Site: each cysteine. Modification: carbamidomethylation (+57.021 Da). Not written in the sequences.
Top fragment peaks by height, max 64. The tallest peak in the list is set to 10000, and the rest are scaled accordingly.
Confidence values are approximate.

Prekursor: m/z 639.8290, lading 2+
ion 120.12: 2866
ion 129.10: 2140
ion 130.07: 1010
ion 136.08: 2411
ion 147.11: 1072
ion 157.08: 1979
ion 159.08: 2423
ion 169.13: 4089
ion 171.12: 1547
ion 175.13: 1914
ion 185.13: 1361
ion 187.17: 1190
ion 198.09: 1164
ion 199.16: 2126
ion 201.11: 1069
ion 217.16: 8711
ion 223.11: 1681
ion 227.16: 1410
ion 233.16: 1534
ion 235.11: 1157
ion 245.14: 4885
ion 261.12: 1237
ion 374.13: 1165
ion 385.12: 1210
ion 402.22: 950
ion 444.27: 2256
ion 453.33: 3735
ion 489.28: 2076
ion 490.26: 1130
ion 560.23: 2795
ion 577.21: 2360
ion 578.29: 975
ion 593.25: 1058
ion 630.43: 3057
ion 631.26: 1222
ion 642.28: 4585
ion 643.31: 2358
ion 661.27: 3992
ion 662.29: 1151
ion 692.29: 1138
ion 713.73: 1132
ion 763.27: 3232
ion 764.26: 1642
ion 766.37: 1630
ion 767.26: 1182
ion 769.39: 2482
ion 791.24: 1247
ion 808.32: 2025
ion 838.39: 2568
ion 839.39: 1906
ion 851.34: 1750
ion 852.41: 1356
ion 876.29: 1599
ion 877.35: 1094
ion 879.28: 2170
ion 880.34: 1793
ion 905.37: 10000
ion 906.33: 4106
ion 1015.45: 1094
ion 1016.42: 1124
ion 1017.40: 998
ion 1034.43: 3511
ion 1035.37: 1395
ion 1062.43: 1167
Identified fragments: 175.13 [y_1 +R], 402.22 [y_3 +NL], 489.28 [y_4 +S], 560.23 [y_5 +A], 661.27 [y_6 +T], 808.32 [y_7 +F], 905.37 [y_8 +P], 453.33 [y_8^2+], 1034.43 [y_9 +E], 245.14 [b_2 +IM], 374.13 [b_3 +E], 157.08 [y_1-H2O], 385.12 [y_3-NH3], 1016.42 [y_9-H2O], 217.16 [a_2], 630.43 [parent-H2O^2+], 120.12 [imm(F)], 662.29 [y_6 isotope], 906.33 [y_8 isotope], 1035.37 [y_9 isotope]
Best candidate: IMEPFTASNLR
Estimated confidence: confident, 99%
Other candidates: none
Formula: C56H91N15O17S
Monoisotopic mass: 1277.6438 Da
Error: -0.3 ppm
Share of listed intensity explained: 45%
Protein: Protein Peter pan (ppan, Q9VDE5)
Position in protein: 52-62
Taxon: Drosophila melanogaster

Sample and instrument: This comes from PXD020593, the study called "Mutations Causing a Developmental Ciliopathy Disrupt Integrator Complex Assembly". The study covers Drosophila melanogaster and Homo sapiens. For digestion, trypsin was used. Which instrument? Orbitrap Fusion. Fragments were measured at unit resolution, so match them within 0.5 m/z.